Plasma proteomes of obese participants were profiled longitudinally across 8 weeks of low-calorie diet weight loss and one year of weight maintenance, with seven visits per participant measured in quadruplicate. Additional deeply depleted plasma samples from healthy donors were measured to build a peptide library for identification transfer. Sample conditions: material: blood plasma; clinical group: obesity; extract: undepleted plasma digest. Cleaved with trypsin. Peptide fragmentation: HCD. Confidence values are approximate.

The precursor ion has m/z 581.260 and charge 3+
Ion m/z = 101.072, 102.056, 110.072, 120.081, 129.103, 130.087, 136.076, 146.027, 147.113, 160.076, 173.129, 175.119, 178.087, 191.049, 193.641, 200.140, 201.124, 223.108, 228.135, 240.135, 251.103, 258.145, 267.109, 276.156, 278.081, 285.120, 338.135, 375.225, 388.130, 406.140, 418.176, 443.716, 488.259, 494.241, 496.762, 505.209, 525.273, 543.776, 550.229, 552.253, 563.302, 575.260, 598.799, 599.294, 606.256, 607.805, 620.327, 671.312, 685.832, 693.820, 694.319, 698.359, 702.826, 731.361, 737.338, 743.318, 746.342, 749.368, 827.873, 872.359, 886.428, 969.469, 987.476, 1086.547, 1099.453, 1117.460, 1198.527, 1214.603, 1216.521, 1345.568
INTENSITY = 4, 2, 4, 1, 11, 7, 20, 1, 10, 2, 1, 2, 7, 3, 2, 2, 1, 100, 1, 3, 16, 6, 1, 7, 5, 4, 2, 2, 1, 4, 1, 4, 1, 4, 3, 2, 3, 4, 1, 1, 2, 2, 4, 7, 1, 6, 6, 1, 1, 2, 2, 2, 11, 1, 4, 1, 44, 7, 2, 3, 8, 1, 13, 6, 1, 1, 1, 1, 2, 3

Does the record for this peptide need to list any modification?
Modified: yes (carbamidomethylation on C4).

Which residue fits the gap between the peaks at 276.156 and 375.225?
The residue matching the gap of 99.069 is valine (V), residue mass 99.068.

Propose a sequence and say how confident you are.
SYSC(cam)QVMHEGSTVEK
Estimated confidence: high, 90%

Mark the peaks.
imm(Q) = 101.072, imm(E) = 102.056, imm(H) = 110.072, y1-18 = 129.103, y1-17 = 130.087, imm(Y) = 136.076, y1 = 147.113, internal TV-28 = 173.129, internal QV-28 = 200.140, internal TV = 201.124, a2 = 223.108, internal QV = 228.135, b2 = 251.103, y2-18 = 258.145, internal HE = 267.109, y2 = 276.156, b3 = 338.135, y3 = 375.225, y8^2 = 443.716, y5 = 563.302, prec-18^3 = 575.260, y6 = 620.327, y12-18^2 = 693.820, y12-18^2 M+1 = 694.319, y7-18 = 731.361, y13^2 = 746.342, y7 = 749.368, y14^2 = 827.873, y8 = 886.428